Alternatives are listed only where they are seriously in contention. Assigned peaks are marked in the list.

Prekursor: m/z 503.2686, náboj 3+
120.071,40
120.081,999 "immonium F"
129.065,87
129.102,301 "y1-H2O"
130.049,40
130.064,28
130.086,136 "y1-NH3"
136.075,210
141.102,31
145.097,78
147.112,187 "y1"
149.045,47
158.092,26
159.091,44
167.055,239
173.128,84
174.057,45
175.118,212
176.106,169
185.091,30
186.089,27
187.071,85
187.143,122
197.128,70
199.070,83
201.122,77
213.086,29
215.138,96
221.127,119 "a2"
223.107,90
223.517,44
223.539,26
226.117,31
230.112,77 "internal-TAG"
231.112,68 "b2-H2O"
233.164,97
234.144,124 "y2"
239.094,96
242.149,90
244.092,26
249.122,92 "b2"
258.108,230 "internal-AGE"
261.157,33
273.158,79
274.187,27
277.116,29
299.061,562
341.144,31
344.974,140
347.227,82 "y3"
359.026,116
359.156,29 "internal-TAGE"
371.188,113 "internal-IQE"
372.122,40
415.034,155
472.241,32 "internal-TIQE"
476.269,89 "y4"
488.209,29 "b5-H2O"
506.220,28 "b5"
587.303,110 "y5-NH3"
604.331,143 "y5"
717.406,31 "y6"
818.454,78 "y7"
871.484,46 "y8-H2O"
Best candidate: FTAGEIATIQELSK, 99%
Modifications: none
Elemental formula: C67H110N16O23
Calculated mass: 1506.7930 Da
Precursor mass error: -6.0 ppm
Share of listed intensity explained: 46%
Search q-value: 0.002
Source protein: Intraflagellar transport-associated protein (Iftap, Q9CQI4)
Precursor neutral mass: 1506.784 Da

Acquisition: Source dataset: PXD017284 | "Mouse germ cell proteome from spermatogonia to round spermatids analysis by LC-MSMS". Sample from Mus musculus. Sample conditions: material: male germ cells; fraction: fraction 3. The peptides come from proteins digested with trypsin. Acquired on Q Exactive HF with HCD.